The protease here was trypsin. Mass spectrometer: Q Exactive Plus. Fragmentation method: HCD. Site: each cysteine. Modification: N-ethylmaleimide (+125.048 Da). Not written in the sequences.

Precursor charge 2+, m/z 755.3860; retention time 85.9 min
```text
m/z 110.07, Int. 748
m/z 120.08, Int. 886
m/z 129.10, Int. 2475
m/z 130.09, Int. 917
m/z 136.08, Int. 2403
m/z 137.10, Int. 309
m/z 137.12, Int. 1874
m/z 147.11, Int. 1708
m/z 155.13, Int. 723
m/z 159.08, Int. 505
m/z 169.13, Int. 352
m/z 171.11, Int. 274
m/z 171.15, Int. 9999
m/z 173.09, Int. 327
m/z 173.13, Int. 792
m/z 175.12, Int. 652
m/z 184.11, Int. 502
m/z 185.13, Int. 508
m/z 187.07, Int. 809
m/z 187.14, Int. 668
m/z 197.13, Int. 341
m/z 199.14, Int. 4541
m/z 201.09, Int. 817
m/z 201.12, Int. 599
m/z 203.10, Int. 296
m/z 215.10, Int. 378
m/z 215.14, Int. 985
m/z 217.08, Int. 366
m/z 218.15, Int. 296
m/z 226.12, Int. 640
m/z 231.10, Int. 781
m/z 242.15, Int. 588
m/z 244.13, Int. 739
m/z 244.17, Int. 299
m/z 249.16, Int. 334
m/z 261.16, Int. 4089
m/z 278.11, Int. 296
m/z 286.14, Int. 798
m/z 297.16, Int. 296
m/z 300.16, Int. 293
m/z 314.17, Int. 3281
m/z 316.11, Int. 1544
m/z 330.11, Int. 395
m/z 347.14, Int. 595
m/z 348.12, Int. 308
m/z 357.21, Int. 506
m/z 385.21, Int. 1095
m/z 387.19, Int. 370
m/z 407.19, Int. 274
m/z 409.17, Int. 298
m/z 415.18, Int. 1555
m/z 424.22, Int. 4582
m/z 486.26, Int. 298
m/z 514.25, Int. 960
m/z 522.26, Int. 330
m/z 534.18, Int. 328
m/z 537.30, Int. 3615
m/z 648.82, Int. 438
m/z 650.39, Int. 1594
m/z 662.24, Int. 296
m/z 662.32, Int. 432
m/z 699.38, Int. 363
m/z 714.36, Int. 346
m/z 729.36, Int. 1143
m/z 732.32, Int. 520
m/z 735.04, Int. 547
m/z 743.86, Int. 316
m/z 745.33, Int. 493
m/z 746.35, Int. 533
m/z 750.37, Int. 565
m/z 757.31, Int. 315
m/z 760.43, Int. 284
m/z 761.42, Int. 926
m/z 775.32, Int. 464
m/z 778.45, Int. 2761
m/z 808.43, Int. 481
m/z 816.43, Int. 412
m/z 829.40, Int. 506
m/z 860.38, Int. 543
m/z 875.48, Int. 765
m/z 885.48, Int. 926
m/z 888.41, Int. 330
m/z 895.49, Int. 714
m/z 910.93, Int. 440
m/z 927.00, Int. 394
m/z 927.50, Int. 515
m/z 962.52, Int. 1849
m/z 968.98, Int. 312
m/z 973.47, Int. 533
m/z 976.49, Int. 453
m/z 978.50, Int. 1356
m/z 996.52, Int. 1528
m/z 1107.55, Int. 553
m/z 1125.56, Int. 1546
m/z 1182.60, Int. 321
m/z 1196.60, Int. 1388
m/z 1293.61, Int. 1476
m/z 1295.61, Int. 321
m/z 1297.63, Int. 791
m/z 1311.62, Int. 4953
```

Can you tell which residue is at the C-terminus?
That is lysine (K).

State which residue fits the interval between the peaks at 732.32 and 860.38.
A residue mass of 128.06, that of glutamine (Q), matches the observed gap of 128.06.

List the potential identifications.
VVDAEW[+31.9898]QILYNK [0.90]

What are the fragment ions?
129.10 y1-H2O, 130.09 y1-NH3, 136.08 immonium Y, 147.11 y1, 159.08 int DA-CO, 171.15 a2, 173.09 int AE-CO, 187.07 int DA, 199.14 b2, 201.09 int AE, 215.10 int VD, 242.15 int QI, 244.13 y2-NH3, 261.16 y2, 278.11 int YN, 286.14 int VDA, 314.17 b3, 316.11 int DAE, 330.11 int EW[+31.9898]-H2O, 347.14 int W[+31.9898]Q, 348.12 int EW[+31.9898], 357.21 a4, 385.21 b4, 407.19 y3-NH3, 415.18 int VDAE, 424.22 y3, 486.26 a5, 514.25 b5, 534.18 int DAEW[+31.9898], 537.30 y4, 650.39 y5, 732.32 b6, 761.42 y6-NH3, 778.45 y6, 860.38 b7, 973.47 b8, 996.52 y7, 1107.55 y8-H2O, 1125.56 y8, 1196.60 y9, 1293.61 y10-H2O, 1311.62 y10

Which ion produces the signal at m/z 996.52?
It is y7 at m/z 996.52: the last 7 residues (WQILYNK), charge 1+.